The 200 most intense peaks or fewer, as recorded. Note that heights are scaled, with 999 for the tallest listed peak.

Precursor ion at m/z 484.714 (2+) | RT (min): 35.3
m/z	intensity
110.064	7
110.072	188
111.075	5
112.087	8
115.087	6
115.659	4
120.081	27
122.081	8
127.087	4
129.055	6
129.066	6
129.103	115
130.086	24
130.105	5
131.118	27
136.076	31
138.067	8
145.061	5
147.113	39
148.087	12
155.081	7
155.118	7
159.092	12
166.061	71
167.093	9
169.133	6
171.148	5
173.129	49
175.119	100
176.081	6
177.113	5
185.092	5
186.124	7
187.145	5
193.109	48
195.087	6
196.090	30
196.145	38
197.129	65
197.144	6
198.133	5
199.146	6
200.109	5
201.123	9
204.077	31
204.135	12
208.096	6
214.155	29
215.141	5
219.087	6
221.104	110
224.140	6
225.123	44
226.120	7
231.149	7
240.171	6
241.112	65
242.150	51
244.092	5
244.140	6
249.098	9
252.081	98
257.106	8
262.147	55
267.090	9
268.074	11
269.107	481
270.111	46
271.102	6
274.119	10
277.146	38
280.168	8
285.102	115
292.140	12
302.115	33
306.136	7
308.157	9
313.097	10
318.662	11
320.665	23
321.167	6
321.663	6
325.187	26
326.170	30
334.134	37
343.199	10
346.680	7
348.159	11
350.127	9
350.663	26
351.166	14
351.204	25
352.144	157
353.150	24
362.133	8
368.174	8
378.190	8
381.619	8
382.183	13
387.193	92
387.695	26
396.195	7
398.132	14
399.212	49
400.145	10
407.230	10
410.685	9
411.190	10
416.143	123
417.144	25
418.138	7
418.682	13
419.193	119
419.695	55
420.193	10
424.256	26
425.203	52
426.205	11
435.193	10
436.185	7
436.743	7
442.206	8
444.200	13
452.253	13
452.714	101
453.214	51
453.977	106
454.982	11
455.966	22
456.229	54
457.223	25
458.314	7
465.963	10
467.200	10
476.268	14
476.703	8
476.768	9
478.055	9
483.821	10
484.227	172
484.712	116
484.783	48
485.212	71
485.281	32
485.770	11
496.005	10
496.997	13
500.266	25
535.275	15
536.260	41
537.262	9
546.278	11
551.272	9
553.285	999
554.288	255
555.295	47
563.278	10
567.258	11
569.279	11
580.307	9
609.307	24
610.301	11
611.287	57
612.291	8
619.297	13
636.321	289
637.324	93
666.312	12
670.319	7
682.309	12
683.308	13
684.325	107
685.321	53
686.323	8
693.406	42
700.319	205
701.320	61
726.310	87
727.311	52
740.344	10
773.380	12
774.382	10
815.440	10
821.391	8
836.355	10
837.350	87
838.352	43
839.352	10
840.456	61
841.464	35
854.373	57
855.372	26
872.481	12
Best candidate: MHM[+15.9949]PGHSR
Probability correct: 99%
Close rivals: none
Modified residues: oxidation on M3; Molecular formula: C38H61N15O11S2; Explained intensity: 58%; Bond coverage: 6 of 7; From protein: Acyl-coenzyme A thioesterase MBLAC2 (MBLAC2, Q68D91); Location: 165-172; Organism: Homo sapiens
Fragment matches: 175.119 (y1), 399.212 (y3), 456.229 (y4), 553.285 (y5), 277.146 (y5^2+), 700.319 (y6), 350.663 (y6^2+), 419.193 (y7^2+), 269.107 (b2), 416.143 (b3), 244.140 (y2-H2O), 382.183 (y3-NH3), 535.275 (y5-H2O), 536.260 (y5-NH3), 636.321 (y6-CH4SO), 682.309 (y6-H2O), 318.662 (y6-CH4SO^2+), 773.380 (y7-CH4SO), 387.193 (y7-CH4SO^2+), 352.144 (b3-CH4SO), 398.132 (b3-H2O), 241.112 (a2), 452.714 (precursor-CH4SO^2+), 484.712 (precursor^2+), 127.087 (int. PG-CO), 155.081 (int. PG), 167.093 (int. GH-CO), 195.087 (int. GH), 257.106 (int. HM[+15.9949]-CO), 285.102 (int. HM[+15.9949]), 292.140 (int. PGH), 302.115 (int. M[+15.9949]PG), 110.072 (Imm-H), 112.087 (Imm-R-NH3), 111.075 (Imm-H iso1), 270.111 (b2 iso1), 351.166 (y6^2+ iso1), 353.150 (b3-CH4SO iso1), 387.695 (y7-CH4SO^2+ iso1), 417.144 (b3 iso1), 419.695 (y7^2+ iso1), 420.193 (y7^2+ iso2), 453.214 (precursor-CH4SO^2+ iso1), 485.212 (precursor^2+ iso1), 537.262 (y5-NH3 iso1), 554.288 (y5 iso1), 555.295 (y5 iso2), 637.324 (y6-CH4SO iso1), 701.320 (y6 iso1), 774.382 (y7-CH4SO iso1)

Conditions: Species sampled: Homo sapiens. Which fragmentation method? HCD.